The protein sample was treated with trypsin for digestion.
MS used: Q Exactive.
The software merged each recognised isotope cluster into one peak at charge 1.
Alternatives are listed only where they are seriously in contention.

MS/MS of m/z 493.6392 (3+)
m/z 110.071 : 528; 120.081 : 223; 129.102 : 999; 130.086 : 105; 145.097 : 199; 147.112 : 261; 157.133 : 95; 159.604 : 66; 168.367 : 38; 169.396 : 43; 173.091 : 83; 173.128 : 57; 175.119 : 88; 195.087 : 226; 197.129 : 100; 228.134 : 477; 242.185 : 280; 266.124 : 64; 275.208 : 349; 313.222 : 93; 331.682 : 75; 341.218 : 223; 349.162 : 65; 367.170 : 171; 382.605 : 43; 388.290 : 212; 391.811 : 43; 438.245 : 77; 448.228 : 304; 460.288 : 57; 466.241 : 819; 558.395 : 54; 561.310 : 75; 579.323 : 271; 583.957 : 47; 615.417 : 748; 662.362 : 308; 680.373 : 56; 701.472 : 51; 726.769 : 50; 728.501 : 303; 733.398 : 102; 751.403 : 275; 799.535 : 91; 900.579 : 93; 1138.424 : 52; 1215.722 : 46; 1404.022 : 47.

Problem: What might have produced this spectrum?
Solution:
1) HGATVLTALGGILKK	firm

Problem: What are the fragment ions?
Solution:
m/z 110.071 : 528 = H immonium; 120.081 : 223 = ?; 129.102 : 999 = y1-H2O; 130.086 : 105 = y1-NH3; 145.097 : 199 = int AT-CO; 147.112 : 261 = y1; 157.133 : 95 = ?; 159.604 : 66 = ?; 168.367 : 38 = ?; 169.396 : 43 = ?; 173.091 : 83 = int AT; 173.128 : 57 = ?; 175.119 : 88 = ?; 195.087 : 226 = b2; 197.129 : 100 = ?; 228.134 : 477 = int LGG; 242.185 : 280 = int LK; 266.124 : 64 = b3; 275.208 : 349 = y2; 313.222 : 93 = ?; 331.682 : 75 = b7-H2O++; 341.218 : 223 = int LGGI; 349.162 : 65 = b4-H2O; 367.170 : 171 = b4; 382.605 : 43 = ?; 388.290 : 212 = y3; 391.811 : 43 = ?; 438.245 : 77 = a5; 448.228 : 304 = b5-H2O; 460.288 : 57 = ?; 466.241 : 819 = b5; 558.395 : 54 = y5; 561.310 : 75 = b6-H2O; 579.323 : 271 = b6; 583.957 : 47 = ?; 615.417 : 748 = y6; 662.362 : 308 = b7-H2O; 680.373 : 56 = b7; 701.472 : 51 = ?; 726.769 : 50 = ?; 728.501 : 303 = y7; 733.398 : 102 = b8-H2O; 751.403 : 275 = b8; 799.535 : 91 = y8; 900.579 : 93 = y9; 1138.424 : 52 = ?; 1215.722 : 46 = ?; 1404.022 : 47 = ?.